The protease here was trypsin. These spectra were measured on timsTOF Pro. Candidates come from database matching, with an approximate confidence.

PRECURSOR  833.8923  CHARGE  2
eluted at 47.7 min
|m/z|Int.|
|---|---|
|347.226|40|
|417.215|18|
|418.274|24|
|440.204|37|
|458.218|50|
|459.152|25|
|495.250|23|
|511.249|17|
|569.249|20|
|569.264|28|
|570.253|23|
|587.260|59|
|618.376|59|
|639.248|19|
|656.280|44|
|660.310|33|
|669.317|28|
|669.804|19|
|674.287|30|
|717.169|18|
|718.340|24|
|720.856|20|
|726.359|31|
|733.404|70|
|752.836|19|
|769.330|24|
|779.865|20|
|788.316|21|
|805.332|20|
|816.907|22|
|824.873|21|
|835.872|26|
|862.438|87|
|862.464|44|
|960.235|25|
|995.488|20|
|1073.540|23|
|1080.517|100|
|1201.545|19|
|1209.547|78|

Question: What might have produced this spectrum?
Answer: ESLQESMEDSLATVK
Posterior probability: 0.99

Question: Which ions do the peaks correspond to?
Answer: {"347.226": "y3", "618.376": "y6", "733.404": "y7", "862.438": "y8", "1080.517": "y10", "1209.547": "y11", "669.317": "y12++", "458.218": "b4", "587.260": "b5", "674.287": "b6", "805.332": "b7", "660.310": "y12-H2O++", "440.204": "b4-H2O", "569.249": "b5-H2O", "656.280": "b6-H2O", "788.316": "b7-NH3", "824.873": "precursor-H2O++"}

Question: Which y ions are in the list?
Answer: y3, y6, y7, y8, y10, y11 and y12.

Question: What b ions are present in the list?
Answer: b4, b5, b6 and b7.